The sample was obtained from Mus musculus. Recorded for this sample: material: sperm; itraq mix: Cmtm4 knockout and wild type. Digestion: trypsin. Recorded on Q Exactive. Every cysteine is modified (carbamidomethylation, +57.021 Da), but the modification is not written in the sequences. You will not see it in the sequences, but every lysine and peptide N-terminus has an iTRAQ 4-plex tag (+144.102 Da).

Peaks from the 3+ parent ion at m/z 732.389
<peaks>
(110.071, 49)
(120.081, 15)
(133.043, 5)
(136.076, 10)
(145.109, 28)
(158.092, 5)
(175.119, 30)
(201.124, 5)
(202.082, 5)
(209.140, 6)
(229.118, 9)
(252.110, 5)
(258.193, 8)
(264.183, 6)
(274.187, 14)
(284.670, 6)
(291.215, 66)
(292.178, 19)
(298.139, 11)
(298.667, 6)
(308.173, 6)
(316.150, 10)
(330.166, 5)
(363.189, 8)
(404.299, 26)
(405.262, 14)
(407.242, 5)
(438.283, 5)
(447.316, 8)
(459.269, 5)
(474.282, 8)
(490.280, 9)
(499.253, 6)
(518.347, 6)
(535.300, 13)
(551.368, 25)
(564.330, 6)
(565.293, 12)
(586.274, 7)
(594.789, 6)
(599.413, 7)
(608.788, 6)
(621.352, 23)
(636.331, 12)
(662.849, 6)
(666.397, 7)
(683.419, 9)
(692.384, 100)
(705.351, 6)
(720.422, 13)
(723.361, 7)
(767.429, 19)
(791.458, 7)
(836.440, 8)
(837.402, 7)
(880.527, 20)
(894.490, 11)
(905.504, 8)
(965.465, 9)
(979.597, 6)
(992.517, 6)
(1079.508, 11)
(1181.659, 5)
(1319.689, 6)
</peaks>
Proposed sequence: FICASNQNHVLTDFIK
Estimated confidence: 0.99
Share of listed intensity explained: 47%; Bond coverage: 14 of 15
Annotated peaks: [(110.071, "Imm-H"), (120.081, "Imm-F"), (133.043, "Imm-C(cam)"), (145.109, "whole tag"), (202.082, "SN internal"), (252.110, "NH internal"), (264.183, "a_1"), (274.187, "y_1-NH3"), (291.215, "y_1"), (292.178, "b_1"), (330.166, "LTD internal"), (404.299, "y_2"), (405.262, "b_2"), (551.368, "y_3"), (565.293, "b_3"), (608.788, "b_9^2+"), (636.331, "b_4"), (666.397, "y_4"), (705.351, "b_5-H2O"), (723.361, "b_5"), (837.402, "b_6"), (880.527, "y_6"), (965.465, "b_7"), (979.597, "y_7"), (1079.508, "b_8")]